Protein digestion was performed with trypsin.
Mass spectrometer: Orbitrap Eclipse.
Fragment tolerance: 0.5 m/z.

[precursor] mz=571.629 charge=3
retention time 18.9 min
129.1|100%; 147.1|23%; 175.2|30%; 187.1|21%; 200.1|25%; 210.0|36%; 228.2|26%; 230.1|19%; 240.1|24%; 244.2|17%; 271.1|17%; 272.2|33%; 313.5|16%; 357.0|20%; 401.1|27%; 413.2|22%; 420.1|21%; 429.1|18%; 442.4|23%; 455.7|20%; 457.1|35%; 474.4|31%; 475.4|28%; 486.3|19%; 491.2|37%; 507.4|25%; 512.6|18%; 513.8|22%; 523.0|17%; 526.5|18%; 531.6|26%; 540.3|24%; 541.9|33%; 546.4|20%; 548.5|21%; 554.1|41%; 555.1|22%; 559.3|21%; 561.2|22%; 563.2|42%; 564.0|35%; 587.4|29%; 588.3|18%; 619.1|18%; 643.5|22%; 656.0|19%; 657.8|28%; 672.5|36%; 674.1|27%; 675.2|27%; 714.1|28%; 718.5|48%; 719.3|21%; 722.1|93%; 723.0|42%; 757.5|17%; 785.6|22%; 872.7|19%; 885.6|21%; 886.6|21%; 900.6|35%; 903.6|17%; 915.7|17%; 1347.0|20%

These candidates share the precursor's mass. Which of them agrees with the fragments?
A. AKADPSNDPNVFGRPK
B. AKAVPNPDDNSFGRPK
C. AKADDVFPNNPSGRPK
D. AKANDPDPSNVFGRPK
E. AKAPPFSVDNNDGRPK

The answer is E. Matched b and y fragment ions: 8 for A, 9 for B, 7 for C, 9 for D and 11 for E.

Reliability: near certain, 99%
What each peak is:
ion	m/z
y1	147.1
y2	244.2
y13++	722.1
y14++	757.5
b2	200.1
b3	271.1
b15+++	523.0
y1-H2O	129.1
y4 or b9++	457.1